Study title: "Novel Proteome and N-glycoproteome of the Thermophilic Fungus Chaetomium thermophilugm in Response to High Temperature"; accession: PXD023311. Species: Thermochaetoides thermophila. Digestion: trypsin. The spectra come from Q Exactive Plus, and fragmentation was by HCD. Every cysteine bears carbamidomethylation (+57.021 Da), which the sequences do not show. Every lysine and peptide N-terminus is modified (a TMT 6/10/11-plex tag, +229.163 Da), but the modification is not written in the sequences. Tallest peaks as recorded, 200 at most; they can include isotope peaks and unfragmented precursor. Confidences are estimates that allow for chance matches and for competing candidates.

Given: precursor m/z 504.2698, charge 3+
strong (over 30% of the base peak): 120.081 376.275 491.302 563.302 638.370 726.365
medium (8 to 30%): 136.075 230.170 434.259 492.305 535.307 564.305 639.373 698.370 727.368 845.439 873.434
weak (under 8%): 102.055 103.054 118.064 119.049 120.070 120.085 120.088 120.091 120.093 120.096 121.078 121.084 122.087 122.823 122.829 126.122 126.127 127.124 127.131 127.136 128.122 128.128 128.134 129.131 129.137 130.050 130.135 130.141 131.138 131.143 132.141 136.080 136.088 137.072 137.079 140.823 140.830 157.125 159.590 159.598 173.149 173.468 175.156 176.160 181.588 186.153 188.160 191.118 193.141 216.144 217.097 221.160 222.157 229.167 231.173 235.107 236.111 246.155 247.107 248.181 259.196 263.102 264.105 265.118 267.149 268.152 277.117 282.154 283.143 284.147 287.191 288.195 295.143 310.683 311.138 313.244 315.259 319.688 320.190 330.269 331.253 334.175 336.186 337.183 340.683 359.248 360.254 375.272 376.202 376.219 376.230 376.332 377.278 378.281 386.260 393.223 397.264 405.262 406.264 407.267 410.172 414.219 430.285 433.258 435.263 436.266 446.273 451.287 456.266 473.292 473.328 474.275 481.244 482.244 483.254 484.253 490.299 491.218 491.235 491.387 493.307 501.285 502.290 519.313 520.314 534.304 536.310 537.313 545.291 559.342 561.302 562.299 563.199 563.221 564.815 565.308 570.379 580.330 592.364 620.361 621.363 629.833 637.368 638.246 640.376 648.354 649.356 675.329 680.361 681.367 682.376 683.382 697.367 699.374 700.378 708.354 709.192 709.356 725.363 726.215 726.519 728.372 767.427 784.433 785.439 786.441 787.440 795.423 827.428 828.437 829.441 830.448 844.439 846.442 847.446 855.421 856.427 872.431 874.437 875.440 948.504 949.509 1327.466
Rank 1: GFEYFFDK
Match confidence: high, 99%
Competing matches: -
Modifications: only the fixed ones
Precursor error: -2.2 ppm
Explained intensity: 93%
Bonds covered: 7 of 7
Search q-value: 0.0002
Source protein: Elongation factor 1-gamma-like protein (CTHT_0067860, G0SGX0)
Fragment assignments: immonium F at 120.081, b3 at 563.302, y2 at 491.302, b4 at 726.365, y3 at 638.370, y1 at 376.275, immonium Y at 136.075, b4 iso1 at 727.368, a4 at 698.370, b3 iso1 at 564.305, y3 iso1 at 639.373, b5 at 873.434, a3 at 535.307, y2 iso1 at 492.305, b2 at 434.259, a5 at 845.439, intact tag at 230.170, reporter ion at 127.131, a4 iso1 at 699.374, reporter ion at 126.127, reporter ion at 127.124, y4 at 785.439, b5 iso1 at 874.437, y1 iso1 at 377.278, reporter ion at 128.128, reporter ion at 129.137, reporter ion at 128.134, reporter ion at 130.141, reporter ion at 131.138, int(FF-CO) at 267.149, a5 iso1 at 846.442, a2 at 406.264, reporter ion at 129.131, b4 iso2 at 728.372, a3 iso1 at 536.310, b1 at 287.191, y4 iso1 at 786.441, b3 iso2 at 565.308, int(FD-CO) at 235.107, y3 iso2 at 640.376, b2 iso1 at 435.263, y3(2+) at 319.688, int(FD) at 263.102, y2-H2O at 473.292, y2 iso2 at 493.307, int(YF-CO) at 283.143, b5 iso2 at 875.440, y3-H2O at 620.361, a4 iso2 at 700.378, b4-H2O at 708.354, int(FF) at 295.143, immonium E at 102.055, a2 iso1 at 407.267, a5 iso2 at 847.446, int(FF-CO) iso1 at 268.152, intact tag iso1 at 231.173, y1-NH3 at 359.248, y3(2+) iso1 at 320.190, y1 iso2 at 378.281, reporter ion at 130.135, y3-H2O iso1 at 621.363, b5-H2O at 855.421, y4 iso2 at 787.440, int(FD) iso1 at 264.105, b4-H2O iso1 at 709.356, a1 at 259.196, a3 iso2 at 537.313, y2-NH3 at 474.275, y5 at 948.504, int(FFD) at 410.172, b1 iso1 at 288.195, b5-H2O iso1 at 856.427, int(YF) at 311.138, int(YF-CO) iso1 at 284.147, b2 iso2 at 436.266, y2(2+) at 246.155, y3-H2O(2+) at 310.683, y4-H2O at 767.427, reporter ion iso1 at 132.141, y5 iso1 at 949.509, y4(2+) at 393.223, int(FD-CO) iso1 at 236.111, y1-NH3 iso1 at 360.254, reporter ion at 127.136, reporter ion at 131.143, reporter ion at 128.122, reporter ion at 126.122, b3-H2O at 545.291, int(FE) at 277.117